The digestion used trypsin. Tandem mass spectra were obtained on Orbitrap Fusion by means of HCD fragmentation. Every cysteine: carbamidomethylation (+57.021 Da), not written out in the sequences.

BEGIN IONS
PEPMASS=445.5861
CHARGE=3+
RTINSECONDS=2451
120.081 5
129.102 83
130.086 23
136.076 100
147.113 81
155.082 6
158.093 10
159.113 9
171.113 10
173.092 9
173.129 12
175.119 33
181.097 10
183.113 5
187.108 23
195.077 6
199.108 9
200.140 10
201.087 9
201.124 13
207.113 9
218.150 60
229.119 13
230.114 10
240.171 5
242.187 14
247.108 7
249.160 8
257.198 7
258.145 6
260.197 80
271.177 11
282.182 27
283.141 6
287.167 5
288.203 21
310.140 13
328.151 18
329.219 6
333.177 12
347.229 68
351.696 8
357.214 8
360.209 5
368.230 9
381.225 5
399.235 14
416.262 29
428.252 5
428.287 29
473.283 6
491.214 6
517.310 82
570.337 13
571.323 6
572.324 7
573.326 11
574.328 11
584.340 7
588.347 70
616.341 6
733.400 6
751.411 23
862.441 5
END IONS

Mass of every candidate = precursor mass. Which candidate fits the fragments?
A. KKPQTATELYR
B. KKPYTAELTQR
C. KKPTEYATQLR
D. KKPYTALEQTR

It's C: KKPTEYATQLR. Matching b and y ions: 3 for A, 4 for B, 9 for C and 4 for D.

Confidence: 99%
Identified fragments:
ion	m/z
immonium Y	136.076
b2(2+)	129.102
y4	517.310
y5	588.347
y1	175.119
y3	416.262
y6	751.411
y2	288.203
int PTE	328.151
y3-NH3	399.235
int PTE-H2O	310.140
y5-H2O	570.337
y2-NH3	271.177
int PT-H2O	181.097
y1-NH3	158.093
int PT-CO	171.113
int TQ	230.114
int PT	199.108
int AT	173.092
b5	584.340
b2	257.198
int AT-H2O	155.082
y5-NH3	571.323
y6-H2O	733.400
int PTEY	491.214
y7-H2O	862.441
b2-NH3	240.171